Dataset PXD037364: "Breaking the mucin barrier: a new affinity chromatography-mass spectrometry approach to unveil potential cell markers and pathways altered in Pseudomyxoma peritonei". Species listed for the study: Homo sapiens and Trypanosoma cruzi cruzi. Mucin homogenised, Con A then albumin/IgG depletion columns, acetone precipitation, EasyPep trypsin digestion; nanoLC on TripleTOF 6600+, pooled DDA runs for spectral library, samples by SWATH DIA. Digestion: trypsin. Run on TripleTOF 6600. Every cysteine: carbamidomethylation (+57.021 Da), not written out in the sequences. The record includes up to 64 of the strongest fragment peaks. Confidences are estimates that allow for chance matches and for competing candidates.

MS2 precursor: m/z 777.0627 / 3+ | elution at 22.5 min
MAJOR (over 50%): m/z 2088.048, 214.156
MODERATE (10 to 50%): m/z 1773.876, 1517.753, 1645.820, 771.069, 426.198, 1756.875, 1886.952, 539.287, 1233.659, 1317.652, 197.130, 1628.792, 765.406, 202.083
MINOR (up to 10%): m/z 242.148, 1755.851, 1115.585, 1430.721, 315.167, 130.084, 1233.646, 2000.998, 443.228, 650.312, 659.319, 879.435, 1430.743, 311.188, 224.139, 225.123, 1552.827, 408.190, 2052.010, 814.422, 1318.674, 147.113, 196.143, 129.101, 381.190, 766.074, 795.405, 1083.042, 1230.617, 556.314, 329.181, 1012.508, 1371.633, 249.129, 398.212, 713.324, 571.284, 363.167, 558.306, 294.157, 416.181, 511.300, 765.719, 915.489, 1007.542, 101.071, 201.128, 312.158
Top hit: QISNLQQSISDAEQRGENALK [99%]
Formula: C95H161N31O37
Theoretical neutral mass: 2328.1670 Da
Mass error: -0.3 ppm
Intensity explained: 77%
From protein: Keratin, type II cytoskeletal 1 (KRT1, P04264)
Taxon: Homo sapiens
Precursor neutral mass: 2328.166 Da
Residues the ladder does not order: Q1-I2, A12-E13, Q14-G16, E17-L20
Labelled peaks: 147.113 is y1 | 915.489 is y8 | 1115.585 is y10 | 1230.617 is y11 | 1317.652 is y12 | 659.319 is y12^2 | 1430.721 is y13 | 1517.753 is y14 | 1645.820 is y15 | 1773.876 is y16 | 1886.952 is y17 | 2000.998 is y18 | 2088.048 is y19 | 242.148 is b2 | 329.181 is b3 | 443.228 is b4 | 556.314 is b5 | 1755.851 is b16 | 129.101 is y1-H2O | 130.084 is y1-NH3 | 650.312 is y12-H2O^2 | 1628.792 is y15-NH3 | 814.422 is y15-H2O^2 | 1756.875 is y16-NH3 | 224.139 is b2-H2O | 225.123 is b2-NH3 | 312.158 is b3-NH3 | 426.198 is b4-NH3 | 539.287 is b5-NH3 | 795.405 is b7-NH3 | 2052.010 is b19-H2O | 1083.042 is b20-H2O^2 | 101.071 is a1 | 214.156 is a2 | 771.069 is parent-H2O^3 | 202.083 is SN internal | 315.167 is ISN internal